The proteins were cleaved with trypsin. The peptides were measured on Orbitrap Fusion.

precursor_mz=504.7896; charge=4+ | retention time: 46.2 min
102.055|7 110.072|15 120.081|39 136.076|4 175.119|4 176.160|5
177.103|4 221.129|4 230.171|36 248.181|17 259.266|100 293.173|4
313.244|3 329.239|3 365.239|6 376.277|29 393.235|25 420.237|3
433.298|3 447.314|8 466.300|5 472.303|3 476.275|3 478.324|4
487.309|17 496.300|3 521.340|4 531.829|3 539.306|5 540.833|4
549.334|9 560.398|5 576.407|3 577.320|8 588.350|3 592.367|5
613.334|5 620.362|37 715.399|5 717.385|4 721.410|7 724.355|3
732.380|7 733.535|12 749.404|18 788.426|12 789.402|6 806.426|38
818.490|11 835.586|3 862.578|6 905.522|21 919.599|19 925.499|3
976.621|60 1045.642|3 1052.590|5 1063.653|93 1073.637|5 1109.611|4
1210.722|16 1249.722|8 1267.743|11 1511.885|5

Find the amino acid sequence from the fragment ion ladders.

Converting the precursor at m/z 504.7896 (4+) to neutral mass gives 2015.129 Da.

y series (read from the C-terminus; start 19.018, water plus a proton):
y1 376.277: +357.259 = K(+229.16)
y2 733.535: +357.258 = K(+229.16)
y3 862.578: +129.043 = E
y4 919.599: +57.021 = G
y5 976.621: +57.022 = G
y6 1063.653: +87.032 = S
y7 1210.722: +147.069 = F
y8 1267.743: +57.021 = G
Step from the final y ion to the whole peptide (MH+): 748.39 = a gap, left open

b ladder, read from the N-terminal end, beginning with a proton (1.007):
b1 393.235: +392.228 = Y with the terminal +229.16
b3 620.362: +227.127 = a gap that could be A + R, or L/I + N, or Q + V
b4 749.404: +129.042 = E
b5 806.426: +57.022 = G

What the steps support is (tmt)-Y[227.127]EGFSGGEK(tmt)K(tmt); they leave the rest open.

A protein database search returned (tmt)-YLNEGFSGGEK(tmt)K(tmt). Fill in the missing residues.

The gap of 227.127 is LN, calculated 227.127.
The whole peptide comes to 2015.130 Da, against 2015.129 measured.

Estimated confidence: confident
Explained peaks:
  376.277 y_1
  733.535 y_2
  862.578 y_3
  919.599 y_4
  976.621 y_5
  1063.653 y_6
  1210.722 y_7
  1267.743 y_8
  393.235 b_1
  620.362 b_3
  749.404 b_4
  806.426 b_5
  1045.642 y_6-H2O
  1249.722 y_8-H2O
  732.380 b_4-NH3
  789.402 b_5-NH3
  365.239 a_1
  478.324 a_2
  592.367 a_3
  721.410 a_4
  487.309 internal-EK(tmt)
  102.055 imm(E)
  120.081 imm(F)
  136.076 imm(Y)
  230.171 intact tag
Probably mixed in: (tmt)-VM(ox)HIAEVLNSR [z=3] - y_1 175.119, b_2 476.275, y_5 588.350, b_3 613.334, y_6 717.385, y_7 788.426